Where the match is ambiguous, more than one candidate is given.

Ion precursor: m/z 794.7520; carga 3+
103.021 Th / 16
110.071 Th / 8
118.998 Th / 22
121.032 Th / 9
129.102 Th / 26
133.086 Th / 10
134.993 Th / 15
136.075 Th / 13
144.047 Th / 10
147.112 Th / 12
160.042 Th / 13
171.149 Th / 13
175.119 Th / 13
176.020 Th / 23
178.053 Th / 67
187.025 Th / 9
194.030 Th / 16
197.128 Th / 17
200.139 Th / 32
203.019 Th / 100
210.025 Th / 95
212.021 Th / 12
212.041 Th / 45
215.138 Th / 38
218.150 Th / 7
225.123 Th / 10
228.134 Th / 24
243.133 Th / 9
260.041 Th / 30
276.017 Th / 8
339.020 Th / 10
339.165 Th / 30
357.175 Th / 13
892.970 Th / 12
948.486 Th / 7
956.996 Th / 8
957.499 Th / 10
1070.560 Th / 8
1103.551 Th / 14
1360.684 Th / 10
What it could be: {"EINLQDYEGHQKQLQQVIAK": "90%"}
Modified residues: none | Calculated mass: 2381.2339 Da | Precursor mass error: +0.1 ppm | Share of listed intensity explained: 29% | Bonds covered: 6 of 19 | Measured neutral mass: 2381.234 Da | Stretches of unproven order: E1-I2, D6-I18
Fragment annotation:
103.021 Th / 16 (unknown)
110.071 Th / 8 (immonium H)
118.998 Th / 22 (unknown)
121.032 Th / 9 (unknown)
129.102 Th / 26 (y1-H2O)
133.086 Th / 10 (unknown)
134.993 Th / 15 (unknown)
136.075 Th / 13 (immonium Y)
144.047 Th / 10 (unknown)
147.112 Th / 12 (y1)
160.042 Th / 13 (unknown)
171.149 Th / 13 (unknown)
175.119 Th / 13 (unknown)
176.020 Th / 23 (unknown)
178.053 Th / 67 (unknown)
187.025 Th / 9 (unknown)
194.030 Th / 16 (unknown)
197.128 Th / 17 (unknown)
200.139 Th / 32 (y2-H2O)
203.019 Th / 100 (unknown)
210.025 Th / 95 (unknown)
212.021 Th / 12 (unknown)
212.041 Th / 45 (unknown)
215.138 Th / 38 (a2)
218.150 Th / 7 (y2)
225.123 Th / 10 (b2-H2O)
228.134 Th / 24 (unknown)
243.133 Th / 9 (b2)
260.041 Th / 30 (unknown)
276.017 Th / 8 (unknown)
339.020 Th / 10 (unknown)
339.165 Th / 30 (b3-H2O)
357.175 Th / 13 (b3)
892.970 Th / 12 (y15++)
948.486 Th / 7 (y16-NH3++)
956.996 Th / 8 (y16++)
957.499 Th / 10 (y16++ 13C)
1070.560 Th / 8 (y18++)
1103.551 Th / 14 (unknown)
1360.684 Th / 10 (unknown)

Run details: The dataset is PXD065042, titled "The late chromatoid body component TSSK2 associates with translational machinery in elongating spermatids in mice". The analysed material came from Mus musculus. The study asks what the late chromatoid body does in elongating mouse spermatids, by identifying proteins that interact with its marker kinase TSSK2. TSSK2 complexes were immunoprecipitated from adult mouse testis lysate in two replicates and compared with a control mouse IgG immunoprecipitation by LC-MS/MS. Experimental condition: strain: C57BL/6; material: testis lysate; treatment: anti-TSSK2 immunoprecipitation; extract: co-immunoprecipitation on Protein G beads. The digest was prepared with trypsin. The instrument in this experiment was Q Exactive HF; ions were fragmented by HCD.